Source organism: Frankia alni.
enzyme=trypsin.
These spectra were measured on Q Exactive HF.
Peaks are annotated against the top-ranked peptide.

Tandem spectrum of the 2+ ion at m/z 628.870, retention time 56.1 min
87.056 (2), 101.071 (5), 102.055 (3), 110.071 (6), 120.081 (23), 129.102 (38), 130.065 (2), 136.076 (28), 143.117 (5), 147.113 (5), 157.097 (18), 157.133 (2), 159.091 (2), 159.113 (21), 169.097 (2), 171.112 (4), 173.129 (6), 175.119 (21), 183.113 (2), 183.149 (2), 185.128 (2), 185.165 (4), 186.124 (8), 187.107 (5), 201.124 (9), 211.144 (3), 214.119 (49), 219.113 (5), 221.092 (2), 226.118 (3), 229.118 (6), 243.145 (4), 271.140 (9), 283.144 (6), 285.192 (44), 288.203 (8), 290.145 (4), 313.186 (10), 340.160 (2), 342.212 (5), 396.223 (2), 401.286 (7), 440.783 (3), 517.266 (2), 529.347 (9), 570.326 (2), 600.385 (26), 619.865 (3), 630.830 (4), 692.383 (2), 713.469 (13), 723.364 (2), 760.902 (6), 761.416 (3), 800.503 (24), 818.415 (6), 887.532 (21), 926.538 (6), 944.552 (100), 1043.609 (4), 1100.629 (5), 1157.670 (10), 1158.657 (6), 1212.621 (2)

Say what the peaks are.
175.119 -> y1 | 288.203 -> y2 | 401.286 -> y3 | 529.347 -> y4 | 600.385 -> y5 | 713.469 -> y6 | 800.503 -> y7 | 887.532 -> y8 | 944.552 -> y9 | 1043.609 -> y10 | 1100.629 -> y11 | 1157.670 -> y12 | 157.097 -> b2 | 214.119 -> b3 | 313.186 -> b4 | 926.538 -> y9-H2O | 570.326 -> y12-H2O²⁺ | 129.102 -> a2 | 186.124 -> a3 | 285.192 -> a4 | 619.865 -> precursor-H2O²⁺ | 157.133 -> int(LA-CO) | 173.129 -> int(SL-CO) | 183.113 -> int(SL-H2O) | 185.128 -> int(LA) | 201.124 -> int(SL) | 271.140 -> int(GGVG) | 101.071 -> imm. Q

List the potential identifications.
VGGVGSSLAQLLR
Confidence in the match: confident, 99%
Runners-up: none close

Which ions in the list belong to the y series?
y1, y2, y3, y4, y5, y6, y7, y8, y9, y10, y11 and y12.

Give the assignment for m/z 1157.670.
m/z 1157.670 is due to y12, that is, the last 12 residues (GGVGSSLAQLLR), charge 1+.

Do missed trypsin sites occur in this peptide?
Missed sites: 0.